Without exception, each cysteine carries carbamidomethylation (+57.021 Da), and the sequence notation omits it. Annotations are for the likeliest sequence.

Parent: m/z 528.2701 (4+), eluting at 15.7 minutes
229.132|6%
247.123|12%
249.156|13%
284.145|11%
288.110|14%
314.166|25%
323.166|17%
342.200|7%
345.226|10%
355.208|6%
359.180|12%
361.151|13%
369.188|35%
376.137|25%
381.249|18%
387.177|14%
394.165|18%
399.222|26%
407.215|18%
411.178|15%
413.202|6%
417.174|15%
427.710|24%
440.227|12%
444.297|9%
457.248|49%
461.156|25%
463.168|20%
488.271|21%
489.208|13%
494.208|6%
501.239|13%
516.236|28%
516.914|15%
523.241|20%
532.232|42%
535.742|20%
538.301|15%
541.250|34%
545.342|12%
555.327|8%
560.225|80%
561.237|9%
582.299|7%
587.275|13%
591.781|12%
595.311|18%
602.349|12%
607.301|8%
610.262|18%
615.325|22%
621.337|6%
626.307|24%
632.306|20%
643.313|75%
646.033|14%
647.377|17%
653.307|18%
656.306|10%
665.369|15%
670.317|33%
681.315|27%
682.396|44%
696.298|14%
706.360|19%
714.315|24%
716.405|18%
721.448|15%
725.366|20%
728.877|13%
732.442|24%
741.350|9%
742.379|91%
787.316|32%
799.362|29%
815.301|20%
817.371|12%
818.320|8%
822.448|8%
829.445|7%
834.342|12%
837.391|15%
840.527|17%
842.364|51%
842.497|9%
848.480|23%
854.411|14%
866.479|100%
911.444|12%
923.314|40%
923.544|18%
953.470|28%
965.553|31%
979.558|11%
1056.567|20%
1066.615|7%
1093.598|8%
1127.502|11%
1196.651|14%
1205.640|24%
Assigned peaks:
m/z 345.226: y3
m/z 444.297: y4
m/z 545.342: y5
m/z 682.396: y6
m/z 866.479: y8
m/z 965.553: y9
m/z 1093.598: y10
m/z 417.174: b6^2+
m/z 229.132: y2-NH3
m/z 665.369: y6-NH3
m/z 848.480: y8-H2O
m/z 538.301: y10-H2O^2+
m/z 815.301: b6-H2O
m/z 1127.502: b9-H2O
Matches:
#1 EYKDCHLAQVPSHTVVAR [good, 90%]
PTMs: only the fixed ones | Formula: C91H144N28O28S | Mass error: +4.1 ppm | Intensity explained: 16% | Bond coverage: 8 of 17 | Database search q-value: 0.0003 | Measured neutral mass: 2109.051 Da | Peptide ends: one end was not made by the enzyme | Order taken from the database: E1-H6, L7-A8, P11-S12, V16-R18

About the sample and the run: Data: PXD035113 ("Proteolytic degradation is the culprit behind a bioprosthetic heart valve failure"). This sample is of Homo sapiens origin. The peptides come from proteins digested with trypsin. Acquisition instrument: maXis.